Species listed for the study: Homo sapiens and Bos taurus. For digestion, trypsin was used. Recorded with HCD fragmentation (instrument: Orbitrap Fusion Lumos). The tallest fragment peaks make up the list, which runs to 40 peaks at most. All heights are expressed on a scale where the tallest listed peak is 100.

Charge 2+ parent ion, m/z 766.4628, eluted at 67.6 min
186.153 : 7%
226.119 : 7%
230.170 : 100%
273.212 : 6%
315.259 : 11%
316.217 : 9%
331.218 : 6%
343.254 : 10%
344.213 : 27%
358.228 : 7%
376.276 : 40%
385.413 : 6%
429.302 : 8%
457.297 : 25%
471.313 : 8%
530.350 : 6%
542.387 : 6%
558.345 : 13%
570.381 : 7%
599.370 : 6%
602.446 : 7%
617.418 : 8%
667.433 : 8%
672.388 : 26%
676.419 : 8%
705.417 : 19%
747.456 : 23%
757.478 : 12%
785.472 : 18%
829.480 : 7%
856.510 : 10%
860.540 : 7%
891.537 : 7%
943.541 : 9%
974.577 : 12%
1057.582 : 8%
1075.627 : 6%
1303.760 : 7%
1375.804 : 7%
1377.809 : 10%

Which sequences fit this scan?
{"(+229.16)-NLTNLASNVK(+229.16)": "99%"}

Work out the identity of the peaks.
230.170 whole tag | 316.217 a1 | 344.213 b1 | 376.276 y1 | 429.302 a2 | 457.297 b2 | 530.350 a3 | 558.345 b3 | 672.388 b4 | 676.419 y4 | 747.456 y5 | 757.478 a5 | 785.472 b5 | 856.510 b6 | 860.540 y6 | 943.541 b7 | 974.577 y7 | 1057.582 b8 | 1075.627 y8